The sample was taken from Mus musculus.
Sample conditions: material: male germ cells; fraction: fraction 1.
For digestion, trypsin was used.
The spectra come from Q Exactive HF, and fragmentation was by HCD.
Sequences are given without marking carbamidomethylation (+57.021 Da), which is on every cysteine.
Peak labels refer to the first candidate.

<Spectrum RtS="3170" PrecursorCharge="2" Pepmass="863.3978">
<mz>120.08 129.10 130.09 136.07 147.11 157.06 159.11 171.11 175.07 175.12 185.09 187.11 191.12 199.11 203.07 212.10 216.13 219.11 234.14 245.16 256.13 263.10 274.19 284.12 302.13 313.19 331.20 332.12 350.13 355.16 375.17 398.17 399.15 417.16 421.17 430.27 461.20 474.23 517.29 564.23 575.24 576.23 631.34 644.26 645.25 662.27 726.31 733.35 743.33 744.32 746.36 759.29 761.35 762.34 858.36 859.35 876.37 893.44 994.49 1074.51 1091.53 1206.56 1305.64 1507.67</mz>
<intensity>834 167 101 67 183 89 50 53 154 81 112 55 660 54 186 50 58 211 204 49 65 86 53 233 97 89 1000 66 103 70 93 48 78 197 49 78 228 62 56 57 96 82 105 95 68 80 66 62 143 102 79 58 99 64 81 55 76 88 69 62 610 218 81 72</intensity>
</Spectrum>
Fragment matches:
147.11,y1 +K
234.14,y2 +S
331.20,y3 +P
430.27,y4 +V
517.29,y5 +S
631.34,y6 +N
746.36,y7 +D
893.44,y8 +F
994.49,y9 +T
1091.53,y10 +P
1206.56,y11 +D
1305.64,y12 +V
1507.67,y14 +N(+0.98)S
219.11,b2 +AF
421.17,b4 +N(+0.98)S
129.10,y1-H2O
130.09,y1-NH3
216.13,y2-H2O
313.19,y3-H2O
1074.51,y10-NH3
191.12,a2
159.11,SV-CO internal
171.11,PT-CO internal
175.07,N(+0.98)S-CO internal
185.09,PS internal
187.11,SV internal
199.11,PT internal
203.07,N(+0.98)S internal
263.10,FN(+0.98) internal
284.12,N(+0.98)SV-H2O internal
302.13,N(+0.98)SV internal
332.12,FN(+0.98)S-H2O internal
350.13,FN(+0.98)S internal
417.16,N(+0.98)SVD internal
461.20,DPTF internal
575.24,PTFDN internal
662.27,PTFDNS internal
120.08,immonium F
Assignment: AFN(+0.98)SVDPTFDNSVPSK (0.98)
PTMs: deamidation on N3; Elemental formula: C76H112N18O28; Theoretical neutral mass: 1724.7893 Da; Mass error: -4.8 ppm; Share of listed intensity explained: 78%; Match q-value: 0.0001; Organism: Mus musculus